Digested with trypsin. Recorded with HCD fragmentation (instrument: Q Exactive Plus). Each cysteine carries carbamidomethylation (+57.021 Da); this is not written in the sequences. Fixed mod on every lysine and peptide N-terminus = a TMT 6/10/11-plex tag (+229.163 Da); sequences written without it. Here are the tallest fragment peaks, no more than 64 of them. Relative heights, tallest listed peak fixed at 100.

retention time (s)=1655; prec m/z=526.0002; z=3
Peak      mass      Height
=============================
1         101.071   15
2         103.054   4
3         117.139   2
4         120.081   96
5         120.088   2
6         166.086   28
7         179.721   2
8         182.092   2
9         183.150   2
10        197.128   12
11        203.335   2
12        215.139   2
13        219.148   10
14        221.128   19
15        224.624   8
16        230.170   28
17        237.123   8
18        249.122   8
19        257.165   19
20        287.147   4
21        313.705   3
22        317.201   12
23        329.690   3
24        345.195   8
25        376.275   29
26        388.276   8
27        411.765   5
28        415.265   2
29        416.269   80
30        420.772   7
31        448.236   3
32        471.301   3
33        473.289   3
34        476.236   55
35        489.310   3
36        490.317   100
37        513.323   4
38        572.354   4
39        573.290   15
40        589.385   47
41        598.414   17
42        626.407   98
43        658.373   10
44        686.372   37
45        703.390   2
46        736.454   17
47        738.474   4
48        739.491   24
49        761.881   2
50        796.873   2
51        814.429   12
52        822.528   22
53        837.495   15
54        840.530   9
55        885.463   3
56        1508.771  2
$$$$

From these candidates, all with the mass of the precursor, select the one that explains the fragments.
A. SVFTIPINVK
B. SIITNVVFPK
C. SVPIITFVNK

Chosen: C (SVPIITFVNK).

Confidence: confident
Identified fragments: y2+ (490.32), b4+ (626.41), Imm-F (120.08), b2+ (416.27), y3+ (589.39), y1+ (376.28), intact tag (230.17), b5+ (739.49), b6-H2O+ (822.53), internal TF-CO (221.13), y4+ (736.45), a4+ (598.41), y5+ (837.50), internal VP (197.13), b1+ (317.20), b6+ (840.53), a2+ (388.28), internal TF (249.12), b3+ (513.32), y3-NH3+ (572.35), y2-NH3+ (473.29), internal IT (215.14)